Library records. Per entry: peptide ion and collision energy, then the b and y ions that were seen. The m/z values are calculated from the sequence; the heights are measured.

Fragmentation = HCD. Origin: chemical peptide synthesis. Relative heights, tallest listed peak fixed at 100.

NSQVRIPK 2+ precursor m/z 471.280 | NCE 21
m/z: 147.113 | I: 9 "y1"
m/z: 202.082 | I: 27 "b2"
m/z: 244.166 | I: 88 "y2"
m/z: 330.141 | I: 14 "b3"
m/z: 349.701 | I: 10 "b6^2"
m/z: 357.250 | I: 6 "y3"
m/z: 370.742 | I: 27 "y6^2"
m/z: 398.227 | I: 16 "b7^2"
m/z: 414.259 | I: 70 "y7^2"
m/z: 429.209 | I: 10 "b4"
m/z: 513.351 | I: 35 "y4"
m/z: 585.310 | I: 22 "b5"
m/z: 612.419 | I: 45 "y5"
m/z: 698.394 | I: 100 "b6"
m/z: 740.478 | I: 53 "y6"
m/z: 827.510 | I: 10 "y7"

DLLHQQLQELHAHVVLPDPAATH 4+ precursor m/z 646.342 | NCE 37
m/z: 156.077 | I: 100 "y1"
m/z: 229.118 | I: 9 "b2"
m/z: 240.134 | I: 7 "b4^2"
m/z: 248.629 | I: 9 "y5^2"
m/z: 257.124 | I: 18 "y2"
m/z: 328.162 | I: 8 "y3"
m/z: 354.669 | I: 9 "y7^2"
m/z: 399.199 | I: 4 "y4"
m/z: 479.261 | I: 9 "b4"
m/z: 496.251 | I: 38 "y5"
m/z: 521.939 | I: 4 "b13^3"
m/z: 536.283 | I: 5 "y15^3"
m/z: 553.285 | I: 6 "b9^2"
m/z: 607.320 | I: 7 "b5"
m/z: 611.278 | I: 7 "y6"
m/z: 678.357 | I: 9 "b11^2"
m/z: 708.331 | I: 14 "y7"
m/z: 713.875 | I: 14 "b12^2"
m/z: 735.378 | I: 7 "b6"
m/z: 782.405 | I: 35 "b13^2"
m/z: 821.415 | I: 5 "y8"
m/z: 831.939 | I: 9 "b14^2"
m/z: 881.473 | I: 5 "b15^2"
m/z: 1105.564 | I: 3 "b9"
m/z: 1218.648 | I: 4 "b10"

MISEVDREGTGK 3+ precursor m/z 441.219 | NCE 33
m/z: 147.113 | I: 12 "y1"
m/z: 204.134 | I: 15 "y2"
m/z: 245.132 | I: 8 "b2"
m/z: 305.182 | I: 3 "y3"
m/z: 324.177 | I: 4 "y6^2"
m/z: 362.203 | I: 5 "y4"
m/z: 381.691 | I: 2 "y7^2"
m/z: 431.225 | I: 18 "y8^2"
m/z: 491.246 | I: 3 "y5"
m/z: 495.746 | I: 12 "y9^2"
m/z: 539.262 | I: 100 "y10^2"
m/z: 595.804 | I: 20 "y11^2"
m/z: 647.347 | I: 10 "y6"
m/z: 762.374 | I: 19 "y7"
m/z: 861.442 | I: 27 "y8"
m/z: 990.485 | I: 8 "y9"
m/z: 1077.517 | I: 11 "y10"

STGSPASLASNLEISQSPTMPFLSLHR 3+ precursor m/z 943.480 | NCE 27
m/z: 175.119 | I: 10 "y1"
m/z: 189.087 | I: 20 "b2"
m/z: 246.108 | I: 8 "b3"
m/z: 312.178 | I: 6 "y2"
m/z: 333.140 | I: 27 "b4"
m/z: 425.262 | I: 3 "y3"
m/z: 435.253 | I: 10 "y7^2"
m/z: 500.773 | I: 4 "y8^2"
m/z: 501.230 | I: 6 "b6"
m/z: 512.294 | I: 13 "y4"
m/z: 588.262 | I: 3 "b7"
m/z: 599.824 | I: 24 "y10^2"
m/z: 625.378 | I: 4 "y5"
m/z: 643.340 | I: 14 "y11^2"
m/z: 701.346 | I: 6 "b8"
m/z: 707.369 | I: 6 "y12^2"
m/z: 750.885 | I: 10 "y13^2"
m/z: 772.384 | I: 6 "b9"
m/z: 807.427 | I: 8 "y14^2"
m/z: 869.499 | I: 57 "y7"
m/z: 871.948 | I: 9 "y15^2"
m/z: 928.490 | I: 9 "y16^2"
m/z: 973.458 | I: 3 "b11"
m/z: 985.512 | I: 3 "y17^2"
m/z: 1000.540 | I: 7 "y8"
m/z: 1029.028 | I: 17 "y18^2"
m/z: 1064.546 | I: 33 "y19^2"
m/z: 1086.543 | I: 4 "b12"
m/z: 1101.587 | I: 8 "y9"
m/z: 1121.089 | I: 19 "y20^2"
m/z: 1164.604 | I: 26 "y21^2"
m/z: 1198.640 | I: 66 "y10"
m/z: 1200.123 | I: 11 "y22^2"
m/z: 1215.585 | I: 11 "b13"
m/z: 1248.649 | I: 100 "y23^2"
m/z: 1285.672 | I: 21 "y11"
m/z: 1292.165 | I: 3 "y24^2"
m/z: 1320.676 | I: 21 "y25^2"
m/z: 1328.669 | I: 14 "b14"
m/z: 1413.731 | I: 6 "y12"
m/z: 1415.701 | I: 3 "b15"
m/z: 1500.763 | I: 13 "y13"
m/z: 1613.847 | I: 4 "y14"
m/z: 1742.889 | I: 6 "y15"

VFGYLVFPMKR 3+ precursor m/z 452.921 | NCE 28
m/z: 175.119 | I: 9 "y1"
m/z: 247.144 | I: 20 "b2"
m/z: 266.157 | I: 12 "y4^2"
m/z: 303.214 | I: 2 "y2"
m/z: 304.166 | I: 4 "b3"
m/z: 339.691 | I: 13 "y5^2"
m/z: 389.226 | I: 10 "y6^2"
m/z: 434.254 | I: 7 "y3"
m/z: 445.768 | I: 26 "y7^2"
m/z: 467.229 | I: 4 "b4"
m/z: 527.299 | I: 13 "y8^2"
m/z: 531.307 | I: 80 "y4"
m/z: 555.810 | I: 78 "y9^2"
m/z: 580.313 | I: 11 "b5"
m/z: 629.344 | I: 50 "y10^2"
m/z: 678.376 | I: 100 "y5"
m/z: 679.381 | I: 32 "b6"
m/z: 777.444 | I: 66 "y6"
m/z: 890.528 | I: 24 "y7"
m/z: 1053.591 | I: 2 "y8"
m/z: 1110.613 | I: 2 "y9"

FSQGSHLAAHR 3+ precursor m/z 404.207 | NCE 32
m/z: 175.119 | I: 43 "y1"
m/z: 235.108 | I: 10 "b2"
m/z: 284.172 | I: 2 "y5^2"
m/z: 312.178 | I: 15 "y2"
m/z: 322.643 | I: 1 "b6^2"
m/z: 352.701 | I: 29 "y6^2"
m/z: 383.215 | I: 31 "y3"
m/z: 396.217 | I: 9 "y7^2"
m/z: 424.728 | I: 28 "y8^2"
m/z: 454.252 | I: 100 "y4"
m/z: 488.757 | I: 5 "y9^2"
m/z: 532.273 | I: 46 "y10^2"
m/z: 567.336 | I: 73 "y5"
m/z: 644.279 | I: 1 "b6"
m/z: 704.395 | I: 21 "y6"
m/z: 791.427 | I: 10 "y7"
m/z: 848.449 | I: 38 "y8"

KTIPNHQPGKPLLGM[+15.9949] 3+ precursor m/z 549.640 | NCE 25
m/z: 166.053 | I: 7 "y1"
m/z: 223.075 | I: 8 "y2"
m/z: 230.150 | I: 2 "b2"
m/z: 336.159 | I: 2 "y3"
m/z: 343.234 | I: 5 "b3"
m/z: 346.198 | I: 10 "b6^2"
m/z: 410.227 | I: 100 "b7^2"
m/z: 414.736 | I: 23 "y8^2"
m/z: 458.754 | I: 1 "b8^2"
m/z: 478.765 | I: 2 "y9^2"
m/z: 546.296 | I: 9 "y5"
m/z: 547.295 | I: 6 "y10^2"
m/z: 551.312 | I: 1 "b10^2"
m/z: 554.330 | I: 3 "b5"
m/z: 652.843 | I: 29 "y12^2"
m/z: 656.380 | I: 2 "b12^2"
m/z: 691.389 | I: 19 "b6"
m/z: 709.385 | I: 11 "y13^2"
m/z: 712.922 | I: 8 "b13^2"
m/z: 731.412 | I: 3 "y7"
m/z: 741.433 | I: 6 "b14^2"
m/z: 759.909 | I: 25 "y14^2"
m/z: 819.447 | I: 8 "b7"
m/z: 828.465 | I: 77 "y8"
m/z: 956.523 | I: 1 "y9"

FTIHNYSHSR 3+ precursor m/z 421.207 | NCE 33
m/z: 175.119 | I: 11 "y1"
m/z: 200.109 | I: 5 "y3^2"
m/z: 243.625 | I: 2 "y4^2"
m/z: 249.123 | I: 9 "b2"
m/z: 262.151 | I: 16 "y2"
m/z: 325.156 | I: 2 "y5^2"
m/z: 382.178 | I: 9 "y6^2"
m/z: 399.210 | I: 21 "y3"
m/z: 450.707 | I: 100 "y7^2"
m/z: 486.242 | I: 30 "y4"
m/z: 499.266 | I: 2 "b4"
m/z: 507.249 | I: 9 "y8^2"
m/z: 557.773 | I: 8 "y9^2"
m/z: 613.309 | I: 2 "b5"
m/z: 649.305 | I: 37 "y5"
m/z: 763.348 | I: 82 "y6"
m/z: 900.407 | I: 17 "y7"

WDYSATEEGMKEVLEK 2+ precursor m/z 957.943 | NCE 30
m/z: 147.113 | I: 33 "y1"
m/z: 276.155 | I: 57 "y2"
m/z: 302.114 | I: 89 "b2"
m/z: 389.239 | I: 63 "y3"
m/z: 465.177 | I: 23 "b3"
m/z: 488.308 | I: 21 "y4"
m/z: 552.209 | I: 17 "b4"
m/z: 617.350 | I: 31 "y5"
m/z: 623.246 | I: 10 "b5"
m/z: 682.342 | I: 10 "y12^2"
m/z: 725.858 | I: 43 "y13^2"
m/z: 745.445 | I: 11 "y6"
m/z: 807.390 | I: 100 "y14^2"
m/z: 864.903 | I: 26 "y15^2"
m/z: 933.507 | I: 59 "y8"
m/z: 1062.550 | I: 59 "y9"
m/z: 1191.593 | I: 42 "y10"
m/z: 1292.640 | I: 61 "y11"
m/z: 1363.677 | I: 41 "y12"
m/z: 1450.709 | I: 37 "y13"
m/z: 1526.647 | I: 19 "b13"